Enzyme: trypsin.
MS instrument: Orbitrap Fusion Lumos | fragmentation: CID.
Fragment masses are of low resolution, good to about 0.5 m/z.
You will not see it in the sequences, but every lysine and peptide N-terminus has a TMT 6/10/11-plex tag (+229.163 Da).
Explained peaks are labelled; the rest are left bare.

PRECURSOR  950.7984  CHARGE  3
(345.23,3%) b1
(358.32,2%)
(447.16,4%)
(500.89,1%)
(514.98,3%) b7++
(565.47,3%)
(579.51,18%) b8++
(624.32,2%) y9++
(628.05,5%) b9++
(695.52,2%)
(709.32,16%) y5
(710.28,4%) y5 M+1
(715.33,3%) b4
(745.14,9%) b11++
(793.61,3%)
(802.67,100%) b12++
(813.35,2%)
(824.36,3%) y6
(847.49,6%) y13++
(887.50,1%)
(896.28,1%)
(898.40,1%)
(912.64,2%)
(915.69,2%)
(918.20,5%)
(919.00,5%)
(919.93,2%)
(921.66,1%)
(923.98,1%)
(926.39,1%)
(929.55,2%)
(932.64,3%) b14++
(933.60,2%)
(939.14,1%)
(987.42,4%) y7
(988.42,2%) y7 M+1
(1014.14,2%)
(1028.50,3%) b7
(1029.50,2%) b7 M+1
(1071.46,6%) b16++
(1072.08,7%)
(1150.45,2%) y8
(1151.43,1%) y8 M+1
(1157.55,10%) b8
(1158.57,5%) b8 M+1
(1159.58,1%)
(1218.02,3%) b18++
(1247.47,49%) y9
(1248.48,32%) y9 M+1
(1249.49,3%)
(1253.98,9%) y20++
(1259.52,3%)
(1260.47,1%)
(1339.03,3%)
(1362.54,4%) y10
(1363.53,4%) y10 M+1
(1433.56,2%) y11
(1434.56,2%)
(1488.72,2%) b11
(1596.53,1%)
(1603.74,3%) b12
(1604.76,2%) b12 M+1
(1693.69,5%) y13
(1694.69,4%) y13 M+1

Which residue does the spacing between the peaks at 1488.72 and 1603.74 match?
The gap amounts to 115.02; the matching residue is aspartate (D) at residue mass 115.03.

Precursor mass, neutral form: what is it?
Result 2849.373 Da; calc: (m/z − 1.00728) × 3.

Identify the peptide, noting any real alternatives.
DVRDTVLEPYADPYYDYEIER
Reliability: almost certain, 99%

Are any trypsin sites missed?
Missed cleavages: 1; C-terminal to R3.

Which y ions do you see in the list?
y5, y6, y7, y8, y9, y10, y11, y13 and y20.